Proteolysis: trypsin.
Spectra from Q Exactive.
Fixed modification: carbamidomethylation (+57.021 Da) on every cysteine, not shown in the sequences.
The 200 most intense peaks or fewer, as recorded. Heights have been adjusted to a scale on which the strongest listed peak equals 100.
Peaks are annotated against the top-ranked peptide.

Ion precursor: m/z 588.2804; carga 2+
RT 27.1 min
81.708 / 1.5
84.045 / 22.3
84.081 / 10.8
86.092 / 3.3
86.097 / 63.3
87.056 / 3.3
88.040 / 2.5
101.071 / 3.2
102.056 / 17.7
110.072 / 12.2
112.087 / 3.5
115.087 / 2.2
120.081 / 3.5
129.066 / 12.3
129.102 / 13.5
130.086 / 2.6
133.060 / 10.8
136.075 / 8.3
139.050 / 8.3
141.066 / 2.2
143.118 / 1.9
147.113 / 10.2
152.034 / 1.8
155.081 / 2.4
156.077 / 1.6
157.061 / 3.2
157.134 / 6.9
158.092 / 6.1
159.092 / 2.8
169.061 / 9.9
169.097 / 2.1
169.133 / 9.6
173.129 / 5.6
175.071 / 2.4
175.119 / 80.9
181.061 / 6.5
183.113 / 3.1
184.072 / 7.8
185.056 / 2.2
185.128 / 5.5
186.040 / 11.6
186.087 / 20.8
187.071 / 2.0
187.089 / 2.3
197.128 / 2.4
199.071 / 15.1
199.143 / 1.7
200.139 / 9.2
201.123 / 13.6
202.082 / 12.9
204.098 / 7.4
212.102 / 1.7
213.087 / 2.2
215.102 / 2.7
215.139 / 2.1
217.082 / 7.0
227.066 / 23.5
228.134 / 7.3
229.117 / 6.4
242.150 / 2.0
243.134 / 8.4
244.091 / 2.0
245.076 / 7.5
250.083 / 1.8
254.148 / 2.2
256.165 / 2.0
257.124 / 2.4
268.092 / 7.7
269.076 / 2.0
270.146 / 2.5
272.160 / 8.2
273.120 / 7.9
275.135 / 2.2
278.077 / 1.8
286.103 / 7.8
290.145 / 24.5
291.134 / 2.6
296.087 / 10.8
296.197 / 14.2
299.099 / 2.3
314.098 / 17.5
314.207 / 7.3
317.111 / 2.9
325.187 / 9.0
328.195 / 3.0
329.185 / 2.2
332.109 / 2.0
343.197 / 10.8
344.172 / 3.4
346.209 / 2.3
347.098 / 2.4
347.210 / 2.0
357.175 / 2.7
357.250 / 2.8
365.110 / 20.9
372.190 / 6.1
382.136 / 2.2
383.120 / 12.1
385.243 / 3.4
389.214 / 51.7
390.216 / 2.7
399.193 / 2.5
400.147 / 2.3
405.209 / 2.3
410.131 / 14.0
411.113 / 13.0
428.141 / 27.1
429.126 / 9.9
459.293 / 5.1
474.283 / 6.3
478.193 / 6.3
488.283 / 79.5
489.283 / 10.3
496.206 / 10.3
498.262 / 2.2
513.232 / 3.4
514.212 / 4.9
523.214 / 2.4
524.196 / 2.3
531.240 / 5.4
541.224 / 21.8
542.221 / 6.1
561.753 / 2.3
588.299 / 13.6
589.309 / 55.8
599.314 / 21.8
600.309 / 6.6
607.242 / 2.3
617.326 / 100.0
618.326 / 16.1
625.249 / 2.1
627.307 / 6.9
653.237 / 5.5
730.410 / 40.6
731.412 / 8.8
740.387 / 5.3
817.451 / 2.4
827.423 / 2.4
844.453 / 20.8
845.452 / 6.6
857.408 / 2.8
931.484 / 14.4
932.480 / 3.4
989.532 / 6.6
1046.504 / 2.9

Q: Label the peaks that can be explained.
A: 84.045 E-H2O immonium, 86.097 L/I immonium, 87.056 N immonium, 88.040 D immonium, 102.056 a1, 112.087 R-NH3 immonium, 158.092 y1-NH3, 175.119 y1, 184.072 internal SN-H2O, 199.143 internal VV, 200.139 internal NL-CO, 201.123 internal EV-CO, 202.082 internal SN, 215.102 internal VD, 215.139 internal LE-CO, 217.082 a2, 227.066 b2-H2O, 228.134 internal NL, 229.117 internal EV, 243.134 internal LE, 245.076 b2, 273.120 y2-NH3, 290.145 y2, 299.099 internal N(deam)SN-H2O, 314.098 b3-H2O, 317.111 internal N(deam)SN, 332.109 b3, 357.175 internal NLE, 372.190 y3-NH3, 389.214 y3, 390.216 y3 iso1, 428.141 b4-H2O, 429.126 b4-NH3, 488.283 y4, 489.283 y4 iso1, 541.224 b5-H2O, 599.314 y5-H2O, 617.326 y5, 618.326 y5 iso1, 730.410 y6, 731.412 y6 iso1, 827.423 y7-NH3, 844.453 y7, 845.452 y7 iso1, 931.484 y8, 932.480 y8 iso1, 1046.504 y9

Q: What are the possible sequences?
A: EN(deam)SNLEVVDR - very high

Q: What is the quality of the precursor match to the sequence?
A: The m/z should be 588.2806 in theory, so the error is -0.3 ppm.